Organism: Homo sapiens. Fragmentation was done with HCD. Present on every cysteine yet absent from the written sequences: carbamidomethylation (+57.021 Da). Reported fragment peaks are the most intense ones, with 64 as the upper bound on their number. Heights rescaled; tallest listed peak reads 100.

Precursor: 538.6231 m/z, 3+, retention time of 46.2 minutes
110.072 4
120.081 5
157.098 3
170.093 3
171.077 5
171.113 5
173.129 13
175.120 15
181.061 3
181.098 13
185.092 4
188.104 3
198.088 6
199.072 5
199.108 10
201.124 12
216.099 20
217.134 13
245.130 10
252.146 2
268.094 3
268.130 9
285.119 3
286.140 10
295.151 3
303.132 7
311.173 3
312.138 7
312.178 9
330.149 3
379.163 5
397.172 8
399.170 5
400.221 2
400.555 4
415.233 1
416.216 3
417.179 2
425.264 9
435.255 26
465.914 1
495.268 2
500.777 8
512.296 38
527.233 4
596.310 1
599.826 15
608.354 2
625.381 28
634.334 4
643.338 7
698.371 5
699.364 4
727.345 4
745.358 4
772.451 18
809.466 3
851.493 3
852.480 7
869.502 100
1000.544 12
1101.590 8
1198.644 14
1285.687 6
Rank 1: ISQSPTMPFLSLHR
Probability: 99%
Other possibilities: none in contention
Monoisotopic mass: 1612.8395 Da | Precursor error: +4.9 ppm | Share of listed intensity explained: 90% | Bonds covered: 12 of 13 | Protein's organism: Homo sapiens | Residues whose order the peaks leave open: I1-S2
Ion assignments: y1+ 175.120; y2+ 312.178; y3+ 425.264; y4+ 512.296; y5+ 625.381; y6+ 772.451; y7+ 869.502; y7++ 435.255; y8+ 1000.544; y8++ 500.777; y9+ 1101.590; y10+ 1198.644; y10++ 599.826; y11+ 1285.687; y11++ 643.338; b2+ 201.124; b4+ 416.216; b7+ 745.358; y2-NH3+ 295.151; y4-NH3+ 495.268; y5-NH3+ 608.354; y7-H2O+ 851.493; y7-NH3+ 852.480; y11-H2O++ 634.334; y12-H2O++ 698.371; b3-H2O+ 311.173; b6-H2O+ 596.310; b7-H2O+ 727.345; a2+ 173.129; int. SP-CO 157.098; int. PT-CO 171.113; int. PT-H2O 181.098; int. SP 185.092; int. SQ-CO 188.104; int. SQ-H2O 198.088; int. PT 199.108; int. SQ 216.099; int. PF-CO 217.134; int. PF 245.130; int. SPT-H2O 268.130; int. SQS-H2O 285.119; int. SPT 286.140; int. SQS 303.132; int. PTM-H2O 312.138; int. PTM 330.149; int. SPTM 417.179; imm. H 110.072; imm. F 120.081